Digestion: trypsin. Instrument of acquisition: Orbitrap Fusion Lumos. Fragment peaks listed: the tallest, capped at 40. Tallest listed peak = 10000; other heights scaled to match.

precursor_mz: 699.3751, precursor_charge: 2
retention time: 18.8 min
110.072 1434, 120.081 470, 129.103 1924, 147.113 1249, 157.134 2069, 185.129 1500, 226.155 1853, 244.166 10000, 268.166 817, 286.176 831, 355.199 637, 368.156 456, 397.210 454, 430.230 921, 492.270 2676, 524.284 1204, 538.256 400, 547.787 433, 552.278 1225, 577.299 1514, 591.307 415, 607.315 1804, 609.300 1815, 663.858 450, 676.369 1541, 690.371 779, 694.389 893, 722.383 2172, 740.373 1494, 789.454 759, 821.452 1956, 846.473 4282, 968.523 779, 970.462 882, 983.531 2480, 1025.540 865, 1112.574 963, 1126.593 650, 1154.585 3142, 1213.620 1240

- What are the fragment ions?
  147.113: y1; 244.166: y2; 430.230: y4; 577.299: y5; 676.369: y6; 789.454: y7; 846.473: y8; 983.531: y9; 492.270: y9²⁺; 1112.574: y10; 1213.620: y11; 607.315: y11²⁺; 663.858: y12²⁺; 185.129: b2; 286.176: b3; 552.278: b5; 609.300: b6; 722.383: b7; 821.452: b8; 968.523: b9; 1025.540: b10; 1154.585: b11; 129.103: y1-H2O; 226.155: y2-H2O; 355.199: y3-H2O; 547.787: y10-H2O²⁺; 268.166: b3-H2O; 397.210: b4-H2O; 157.134: a2; 524.284: a5; 694.389: a7; 1126.593: a11; 690.371: parent-H2O²⁺; 368.156: int. TEH; 110.072: imm H; 120.081: imm F

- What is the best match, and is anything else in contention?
    ALTEHGIVFGEPK 99%

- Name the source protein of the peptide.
  Dihydrolipoyl dehydrogenase (lpd, Q9KPF6), residues 68 to 80.

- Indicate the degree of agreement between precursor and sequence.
  The theoretical m/z is 699.3748, which gives an error of +0.4 ppm.

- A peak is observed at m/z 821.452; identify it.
  It is b8 at m/z 821.452: the first 8 residues (ALTEHGIV), charge 1+.

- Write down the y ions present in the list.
  y1, y2, y4, y5, y6, y7, y8, y9, y10, y11 and y12.